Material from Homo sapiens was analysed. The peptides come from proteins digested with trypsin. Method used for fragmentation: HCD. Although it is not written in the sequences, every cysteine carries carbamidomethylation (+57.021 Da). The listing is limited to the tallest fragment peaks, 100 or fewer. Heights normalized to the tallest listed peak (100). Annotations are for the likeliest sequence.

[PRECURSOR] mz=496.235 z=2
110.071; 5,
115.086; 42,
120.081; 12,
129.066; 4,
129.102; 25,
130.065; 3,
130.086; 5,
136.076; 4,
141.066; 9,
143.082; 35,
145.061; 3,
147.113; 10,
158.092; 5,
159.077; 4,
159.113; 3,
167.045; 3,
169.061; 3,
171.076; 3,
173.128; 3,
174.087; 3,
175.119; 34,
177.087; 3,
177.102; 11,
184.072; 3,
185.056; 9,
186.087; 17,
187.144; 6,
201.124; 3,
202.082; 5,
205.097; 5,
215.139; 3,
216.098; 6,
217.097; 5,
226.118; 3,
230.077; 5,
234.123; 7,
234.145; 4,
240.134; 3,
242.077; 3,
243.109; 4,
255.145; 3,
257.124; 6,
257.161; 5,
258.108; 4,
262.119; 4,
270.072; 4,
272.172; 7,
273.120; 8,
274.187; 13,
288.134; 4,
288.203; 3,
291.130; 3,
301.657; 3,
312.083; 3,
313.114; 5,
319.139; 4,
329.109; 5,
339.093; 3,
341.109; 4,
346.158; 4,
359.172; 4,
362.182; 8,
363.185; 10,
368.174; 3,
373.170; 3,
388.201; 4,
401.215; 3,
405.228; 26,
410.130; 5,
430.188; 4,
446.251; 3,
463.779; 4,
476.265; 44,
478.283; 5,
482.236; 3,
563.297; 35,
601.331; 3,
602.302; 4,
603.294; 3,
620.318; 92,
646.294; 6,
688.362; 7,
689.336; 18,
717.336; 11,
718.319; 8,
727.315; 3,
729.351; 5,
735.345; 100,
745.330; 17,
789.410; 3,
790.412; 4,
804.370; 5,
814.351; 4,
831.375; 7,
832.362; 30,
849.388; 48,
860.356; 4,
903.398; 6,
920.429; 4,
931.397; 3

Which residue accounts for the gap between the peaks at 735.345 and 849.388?
The observed gap, 114.043, agrees with the residue mass of asparagine (N), 114.043.

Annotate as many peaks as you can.
115.086 a2
141.066 int. SA-H2O
143.082 b2
145.061 int. GS
158.092 y1-NH3
159.077 int. SA
175.119 y1
186.087 int. AN
202.082 int. NN[+0.9840]-CO
216.098 int. GSA
230.077 int. NN[+0.9840]
257.124 b3
257.161 y2-NH3
274.187 y2
301.657 y6-H2O 2+
359.172 y7-H2O 2+
368.174 y7 2+
388.201 y3-NH3
405.228 y3
476.265 y4
563.297 y5
602.302 y6-H2O
603.294 y6-NH3
620.318 y6
717.336 y7-H2O
718.319 y7-NH3
735.345 y7
831.375 y8-H2O
832.362 y8-NH3
849.388 y8
903.398 y9-NH3
920.429 y9

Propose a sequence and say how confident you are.
AANN[+0.9840]GSAMVR
How sure: firm
Runners-up: none

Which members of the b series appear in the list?
b2 and b3.

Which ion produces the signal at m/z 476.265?
You are looking at y4 at m/z 476.265, which corresponds to the last 4 residues (AMVR), charge 1+.

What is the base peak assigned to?
Peak m/z 735.345 -> y7: the last 7 residues (NGSAMVR), charge 1+.